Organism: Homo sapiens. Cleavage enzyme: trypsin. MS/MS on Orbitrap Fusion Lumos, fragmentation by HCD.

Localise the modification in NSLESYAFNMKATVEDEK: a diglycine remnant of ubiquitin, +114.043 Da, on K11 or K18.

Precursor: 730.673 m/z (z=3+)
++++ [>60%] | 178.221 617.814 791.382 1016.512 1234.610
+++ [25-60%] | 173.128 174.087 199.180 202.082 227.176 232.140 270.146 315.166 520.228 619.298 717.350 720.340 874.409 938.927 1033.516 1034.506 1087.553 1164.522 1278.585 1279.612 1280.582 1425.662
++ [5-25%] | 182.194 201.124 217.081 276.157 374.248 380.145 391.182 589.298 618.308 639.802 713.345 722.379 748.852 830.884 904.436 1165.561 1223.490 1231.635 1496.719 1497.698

site: K11 | peptide: NSLESYAFNMK(gg)ATVEDEK. It is K11, and not K18, that fits y4 at 520.228, y5 at 619.298 and y7 at 791.382.

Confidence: confident
Fragment annotation:
y2	276.157
y3	391.182
y4	520.228
y5	619.298
y6	720.340
y7	791.382
y8	1033.516
y10	1278.585
y10 2+	639.802
y11	1425.662
y11 2+	713.345
y12	1496.719
y12 2+	748.852
b2	202.082
b3	315.166
a2	174.087
int. ESY	380.145